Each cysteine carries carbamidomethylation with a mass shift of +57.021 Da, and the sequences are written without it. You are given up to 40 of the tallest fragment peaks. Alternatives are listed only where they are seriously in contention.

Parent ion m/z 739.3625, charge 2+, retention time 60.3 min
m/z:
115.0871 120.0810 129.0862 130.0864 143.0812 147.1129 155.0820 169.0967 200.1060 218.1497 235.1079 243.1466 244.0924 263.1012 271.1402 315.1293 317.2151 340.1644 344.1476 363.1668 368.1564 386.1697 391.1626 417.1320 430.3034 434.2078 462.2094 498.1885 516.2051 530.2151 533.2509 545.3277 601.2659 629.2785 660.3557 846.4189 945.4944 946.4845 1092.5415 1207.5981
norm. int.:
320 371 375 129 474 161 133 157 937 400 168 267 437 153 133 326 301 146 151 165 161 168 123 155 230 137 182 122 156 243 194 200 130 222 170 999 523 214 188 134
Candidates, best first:
- AAGADFVGEDDLVAK, probability 0.99
Chemical formula: C64H100N16O24
Error: +0.5 ppm
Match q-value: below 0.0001
Source protein: Large ribosomal subunit protein uL1 (rplA, P66095)
Position in protein: 89-103
Organism: Streptococcus pneumoniae
Observed mass: 1476.710 Da
Order not shown by the fragments: G8-E9
Fragment matches: 147.11 (y1 +K); 218.15 (y2 +A); 317.22 (y3 +V); 430.30 (y4 +L); 545.33 (y5 +D); 660.36 (y6 +D); 846.42 (y8 +GE); 945.49 (y9 +V); 1092.54 (y10 +F); 1207.60 (y11 +D); 143.08 (b2 +AA); 200.11 (b3 +G); 271.14 (b4 +A); 386.17 (b5 +D); 130.09 (y1-NH3); 368.16 (b5-H2O); 115.09 (a2); 243.15 (a4); 235.11 (int(DF-CO)); 244.09 (int(GAD)); 263.10 (int(DF)); 315.13 (int(AGAD)); 344.15 (int(DDL)); 391.16 (int(GADF)); 120.08 (immonium F)

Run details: The biological material was derived from Streptococcus pneumoniae TIGR4. Sample conditions: strain: TIGR4; material: purified 70S ribosome; extract: in-gel trypsin digest, three gel slices. Proteolysis: trypsin. Spectra were acquired on Q Exactive HF.